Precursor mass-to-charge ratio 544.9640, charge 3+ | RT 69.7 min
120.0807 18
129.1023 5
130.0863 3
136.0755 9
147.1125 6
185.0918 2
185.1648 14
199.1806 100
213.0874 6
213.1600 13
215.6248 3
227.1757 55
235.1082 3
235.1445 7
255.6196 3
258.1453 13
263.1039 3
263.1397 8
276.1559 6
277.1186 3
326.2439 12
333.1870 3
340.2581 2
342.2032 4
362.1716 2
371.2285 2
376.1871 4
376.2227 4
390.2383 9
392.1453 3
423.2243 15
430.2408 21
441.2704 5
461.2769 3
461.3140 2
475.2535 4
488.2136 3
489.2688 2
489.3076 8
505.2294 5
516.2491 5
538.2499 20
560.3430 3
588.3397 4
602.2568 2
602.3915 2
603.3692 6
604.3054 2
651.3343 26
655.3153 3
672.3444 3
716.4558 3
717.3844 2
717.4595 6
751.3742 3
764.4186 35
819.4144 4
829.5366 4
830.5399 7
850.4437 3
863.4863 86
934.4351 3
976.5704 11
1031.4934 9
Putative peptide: LIYVIPDFQNPTGR
Conf.: 0.99
Chemical formula: C76H117N19O21; Bond coverage: 9 of 13; Observed mass: 1631.870 Da; Order not fixed by the main ion series: Q9-N10, T12-R14
Interpreted peaks:
120.08 Imm-F
136.08 Imm-Y
199.18 a2
215.62 y4++
227.18 b2
333.19 y3
376.22 internal IYV
390.24 b3
430.24 y4
461.31 a4
488.21 internal PDFQ
489.31 b4
516.25 y9++
602.26 internal PDFQN
602.39 b5
655.32 y6-NH3
672.34 y6
819.41 y7
934.44 y8
1031.49 y9
Probable second peptide in the scan: SGILILLETK/2 at m/z 543.84, with y1 147.11, b3 258.15, b4 371.23, y5 603.37, y6 716.46, y7 829.54

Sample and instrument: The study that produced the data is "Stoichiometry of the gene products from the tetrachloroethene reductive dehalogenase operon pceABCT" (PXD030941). The sample was obtained from Dehalobacter restrictus. The proteins had been digested by trypsin. Which instrument and fragmentation? Orbitrap Exploris 480 and HCD.